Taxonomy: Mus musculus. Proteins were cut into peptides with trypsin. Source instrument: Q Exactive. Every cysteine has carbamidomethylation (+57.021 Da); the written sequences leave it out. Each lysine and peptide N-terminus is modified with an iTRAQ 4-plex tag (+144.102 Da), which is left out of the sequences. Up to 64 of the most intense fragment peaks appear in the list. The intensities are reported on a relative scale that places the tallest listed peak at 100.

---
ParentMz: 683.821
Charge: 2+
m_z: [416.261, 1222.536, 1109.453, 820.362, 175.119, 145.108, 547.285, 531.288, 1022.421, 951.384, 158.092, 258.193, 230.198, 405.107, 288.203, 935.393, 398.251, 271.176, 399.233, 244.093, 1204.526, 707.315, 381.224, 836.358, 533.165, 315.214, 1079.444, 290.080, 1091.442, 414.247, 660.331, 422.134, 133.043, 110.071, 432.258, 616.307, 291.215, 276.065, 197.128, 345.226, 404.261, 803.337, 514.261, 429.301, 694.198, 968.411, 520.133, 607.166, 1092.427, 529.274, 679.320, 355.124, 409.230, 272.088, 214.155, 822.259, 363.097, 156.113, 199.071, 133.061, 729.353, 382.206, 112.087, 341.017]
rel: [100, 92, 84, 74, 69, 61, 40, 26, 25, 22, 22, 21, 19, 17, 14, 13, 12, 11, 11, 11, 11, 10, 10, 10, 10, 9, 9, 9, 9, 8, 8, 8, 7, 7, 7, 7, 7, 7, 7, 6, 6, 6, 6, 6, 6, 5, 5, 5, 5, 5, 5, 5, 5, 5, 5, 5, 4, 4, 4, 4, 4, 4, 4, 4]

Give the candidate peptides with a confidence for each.
LSSDCEDQIR 99%

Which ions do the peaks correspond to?
R-NH3 immonium 112.087; C(cam) immonium 133.043; cleaved tag 145.108; y1-NH3 158.092; y1 175.119; a1 230.198; int. DQ 244.093; b1 258.193; y2-NH3 271.176; int. DC 276.065; y2 288.203; int. CE 290.080; b2 345.226; int. SDC 363.097; y3-H2O 398.251; y3-NH3 399.233; a3 404.261; int. DCE 405.107; b3-H2O 414.247; y3 416.261; b3 432.258; y4-NH3 514.261; int. DCED 520.133; b4-H2O 529.274; y4 531.288; int. CEDQ 533.165; b4 547.285; y5 660.331; a5 679.320; b5 707.315; y6-NH3 803.337; y6 820.362; b6 836.358; y7 935.393; b7 951.384; y8 1022.421; b8 1079.444; y9-H2O 1091.442; y9-NH3 1092.427; y9 1109.453